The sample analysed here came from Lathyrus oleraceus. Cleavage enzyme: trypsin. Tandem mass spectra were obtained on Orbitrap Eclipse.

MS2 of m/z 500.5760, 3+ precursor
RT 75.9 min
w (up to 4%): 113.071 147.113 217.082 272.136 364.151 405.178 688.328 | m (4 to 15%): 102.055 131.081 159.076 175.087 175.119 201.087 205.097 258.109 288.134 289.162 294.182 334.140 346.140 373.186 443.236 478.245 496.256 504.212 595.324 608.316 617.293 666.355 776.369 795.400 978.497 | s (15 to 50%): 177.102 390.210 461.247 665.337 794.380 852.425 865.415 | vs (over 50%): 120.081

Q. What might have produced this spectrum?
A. GTFSEIAEGFATNR - 99%

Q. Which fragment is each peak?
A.
y1 175.119
y2 289.162
y3 390.210
y4 461.247
y5 608.316
y6 665.337
y7 794.380
y8 865.415
y9 978.497
b2 159.076
y2-17 272.136
y3-17 373.186
y4-18 443.236
y7-18 776.369
b3-18 288.134
b5-18 504.212
b6-18 617.293
b7-18 688.328
a2 131.081
int(GF-28) 177.102
int(AE) 201.087
int(GF) 205.097
int(SE) 217.082
int(AEG) 258.109
int(EGF) 334.140
int(FSE-18) 346.140
int(FSE) 364.151
int(AEGF) 405.178
imm(E) 102.055
imm(F) 120.081

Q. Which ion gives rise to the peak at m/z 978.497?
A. The signal at m/z 978.497 is annotated y9: the last 9 residues (IAEGFATNR), charge 1+.

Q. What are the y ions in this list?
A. y1, y2, y3, y4, y5, y6, y7, y8 and y9.

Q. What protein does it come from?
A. AB hydrolase-1 domain-containing protein (KIW84_077015, A0A9D4VZR7, Pisum sativum), residues 305 to 318.

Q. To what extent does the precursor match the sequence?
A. Compared with the calculated m/z (500.5757), the error amounts to +0.6 ppm.